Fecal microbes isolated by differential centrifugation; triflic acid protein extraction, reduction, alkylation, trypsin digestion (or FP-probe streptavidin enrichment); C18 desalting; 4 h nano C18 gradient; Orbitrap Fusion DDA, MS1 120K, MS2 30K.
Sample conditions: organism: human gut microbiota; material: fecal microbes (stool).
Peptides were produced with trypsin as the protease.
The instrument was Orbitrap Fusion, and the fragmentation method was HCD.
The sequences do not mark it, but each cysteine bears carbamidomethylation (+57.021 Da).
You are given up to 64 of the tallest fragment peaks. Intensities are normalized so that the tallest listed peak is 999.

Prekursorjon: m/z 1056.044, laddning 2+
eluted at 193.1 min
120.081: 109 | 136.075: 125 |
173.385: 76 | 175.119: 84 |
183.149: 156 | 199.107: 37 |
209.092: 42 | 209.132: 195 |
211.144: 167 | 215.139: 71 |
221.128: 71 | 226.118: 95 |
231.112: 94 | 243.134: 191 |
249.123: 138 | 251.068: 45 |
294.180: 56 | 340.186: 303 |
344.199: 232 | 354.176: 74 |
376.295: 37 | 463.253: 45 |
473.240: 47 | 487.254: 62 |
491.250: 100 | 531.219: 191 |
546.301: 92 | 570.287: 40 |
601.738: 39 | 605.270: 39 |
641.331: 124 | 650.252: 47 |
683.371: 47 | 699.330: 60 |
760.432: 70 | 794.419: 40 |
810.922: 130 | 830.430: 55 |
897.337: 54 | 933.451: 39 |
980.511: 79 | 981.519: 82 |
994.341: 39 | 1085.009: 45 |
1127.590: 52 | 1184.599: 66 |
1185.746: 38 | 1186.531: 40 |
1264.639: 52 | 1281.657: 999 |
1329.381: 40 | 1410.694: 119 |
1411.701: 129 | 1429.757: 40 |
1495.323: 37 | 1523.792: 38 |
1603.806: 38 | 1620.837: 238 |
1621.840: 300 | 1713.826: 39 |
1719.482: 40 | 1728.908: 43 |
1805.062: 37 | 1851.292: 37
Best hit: FTIEPLEPGFGYTLGNSLR
Confidence in the match: 99%
Mods: none; Intensity explained: 73%; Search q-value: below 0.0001; Measured neutral mass: 2110.073 Da
Peaks accounted for:
1281.657	y12
340.186	int IEP
1621.840	y15 iso1
1620.837	y15
344.199	b3-H2O
243.134	int IE
211.144	int PL
183.149	int PL-CO
249.123	b2
810.922	y15^2
1411.701	y13 iso1
136.075	immonium Y
641.331	y12^2
1410.694	y13
120.081	immonium F
491.250	b4
231.112	b2-H2O
546.301	y5
175.119	y1
981.519	y9 iso1
980.511	y9
221.128	a2
215.139	int TI
760.432	y7
1184.599	y11
830.430	b7
1127.590	y10
1264.639	y12-NH3
683.371	b6-H2O
473.240	b4-H2O
463.253	a4
570.287	b5-H2O
1523.792	y14
1603.806	y15-NH3